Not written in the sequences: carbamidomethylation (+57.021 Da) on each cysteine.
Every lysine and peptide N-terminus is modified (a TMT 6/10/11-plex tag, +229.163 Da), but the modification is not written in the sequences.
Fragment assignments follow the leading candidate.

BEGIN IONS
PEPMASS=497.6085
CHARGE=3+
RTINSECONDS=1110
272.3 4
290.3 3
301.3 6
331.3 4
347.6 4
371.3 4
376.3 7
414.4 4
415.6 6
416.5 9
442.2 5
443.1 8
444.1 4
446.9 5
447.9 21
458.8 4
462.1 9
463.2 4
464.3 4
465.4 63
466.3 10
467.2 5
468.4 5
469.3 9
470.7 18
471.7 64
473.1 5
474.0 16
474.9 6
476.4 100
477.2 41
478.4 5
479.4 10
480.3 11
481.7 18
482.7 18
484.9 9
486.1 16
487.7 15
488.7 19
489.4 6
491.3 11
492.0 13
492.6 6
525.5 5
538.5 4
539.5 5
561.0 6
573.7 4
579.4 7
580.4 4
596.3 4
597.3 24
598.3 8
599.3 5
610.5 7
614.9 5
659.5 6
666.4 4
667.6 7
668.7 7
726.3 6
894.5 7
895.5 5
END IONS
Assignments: 272.3 [y2], 301.3 [b1], 371.3 [y3], 442.2 [y4], 447.9 [y8++ or b7-H2O++], 469.3 [b3], 492.0 [precursor-H2O+++], 597.3 [b4], 598.3 [b4 iso1], 610.5 [b10++], 726.3 [y6]
Ranking:
#1 APAQPAM[Oxidation]HAVPR [99%]
Modified residues: oxidation on M7
Molecular formula: C62[13C]4H108N19[15N]O17S
Share of listed intensity explained: 14%
Bond coverage: 7 of 11
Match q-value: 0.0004
Species: Homo sapiens
Residues whose order the peaks leave open: P2-A3, P5-A6, M7-H8, P11-R12

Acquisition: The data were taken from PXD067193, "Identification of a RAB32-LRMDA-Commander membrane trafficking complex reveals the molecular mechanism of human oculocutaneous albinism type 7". The biological material was derived from Homo sapiens. Conditions of this sample: material: GFP-trap pulldown from cultured cells; treatment: GFP-trap pull-down; method: TMT 10plex, high-pH fractionated, SPS-MS3, Proteome Discoverer result file. For digestion, trypsin was used. Tandem mass spectra were obtained by CID. Expect fragment mass errors of up to 0.5 m/z.